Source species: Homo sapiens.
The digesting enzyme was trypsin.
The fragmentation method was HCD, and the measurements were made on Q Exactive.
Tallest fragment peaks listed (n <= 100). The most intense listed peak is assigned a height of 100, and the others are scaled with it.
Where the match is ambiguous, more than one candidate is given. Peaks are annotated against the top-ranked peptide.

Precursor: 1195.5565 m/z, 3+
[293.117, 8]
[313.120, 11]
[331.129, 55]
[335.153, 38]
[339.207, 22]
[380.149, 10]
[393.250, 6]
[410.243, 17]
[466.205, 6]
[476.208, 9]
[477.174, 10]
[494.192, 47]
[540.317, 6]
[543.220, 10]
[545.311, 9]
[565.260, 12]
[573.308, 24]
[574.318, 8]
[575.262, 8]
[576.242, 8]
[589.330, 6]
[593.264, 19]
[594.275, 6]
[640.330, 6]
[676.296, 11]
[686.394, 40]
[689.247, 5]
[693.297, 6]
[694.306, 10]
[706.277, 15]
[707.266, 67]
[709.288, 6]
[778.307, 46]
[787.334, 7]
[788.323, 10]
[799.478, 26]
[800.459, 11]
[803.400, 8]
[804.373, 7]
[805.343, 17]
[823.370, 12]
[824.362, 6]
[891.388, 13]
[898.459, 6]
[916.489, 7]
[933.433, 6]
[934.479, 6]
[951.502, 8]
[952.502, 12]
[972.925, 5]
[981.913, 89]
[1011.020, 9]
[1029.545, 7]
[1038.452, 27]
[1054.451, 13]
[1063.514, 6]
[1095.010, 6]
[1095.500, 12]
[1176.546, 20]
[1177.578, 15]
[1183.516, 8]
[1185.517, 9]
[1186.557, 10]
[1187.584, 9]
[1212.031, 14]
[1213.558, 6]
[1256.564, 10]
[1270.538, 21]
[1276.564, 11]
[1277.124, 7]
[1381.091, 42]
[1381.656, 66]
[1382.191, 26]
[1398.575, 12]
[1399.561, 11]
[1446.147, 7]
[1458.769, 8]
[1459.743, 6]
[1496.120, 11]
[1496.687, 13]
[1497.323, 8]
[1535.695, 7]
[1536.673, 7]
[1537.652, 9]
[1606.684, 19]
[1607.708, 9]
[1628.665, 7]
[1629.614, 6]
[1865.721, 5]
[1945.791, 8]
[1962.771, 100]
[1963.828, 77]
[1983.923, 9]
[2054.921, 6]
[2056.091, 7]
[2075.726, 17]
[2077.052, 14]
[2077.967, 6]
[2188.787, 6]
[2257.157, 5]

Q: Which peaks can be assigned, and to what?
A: 293.117: int. EY | 313.120: b3-H2O | 331.129: b3 | 335.153: y2 | 380.149: int. SEY | 477.174: b4-NH3 | 494.192: b4 | 575.262: b5-H2O | 576.242: b5-NH3 | 593.264: b5 | 676.296: b6-H2O | 689.247: y5-H2O | 694.306: b6 | 707.266: y5 | 778.307: y6 | 805.343: b7-H2O | 891.388: y7 | 972.925: y17-H2O²⁺ | 981.913: y17²⁺ | 1038.452: y18²⁺ | 1054.451: y8 | 1095.010: y19²⁺ | 1176.546: y20²⁺ | 1183.516: y9 | 1212.031: y21²⁺ | 1270.538: y10 | 1276.564: y22²⁺ | 1381.656: y24²⁺ | 1398.575: y11 | 1446.147: y25²⁺ | 1496.687: y26²⁺ | 1606.684: y13 | 1865.721: y16 | 1945.791: y17-NH3 | 1962.771: y17

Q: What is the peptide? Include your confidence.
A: NSEYVTEPIQ[Deamidated]AYIIPSGDAHQSEYIAPC[Carbamidomethyl]DC[Carbamidomethyl]R 98%

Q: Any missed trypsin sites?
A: It has none.

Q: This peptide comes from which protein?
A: Xaa-Pro aminopeptidase 1 (XPNPEP1, Q9NQW7), residues 19 to 49.

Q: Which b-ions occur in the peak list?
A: b3, b4, b5 and b6.

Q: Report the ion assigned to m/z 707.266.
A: m/z 707.266 is identified as y5, representing the last 5 residues (PCDCR), charge 1+.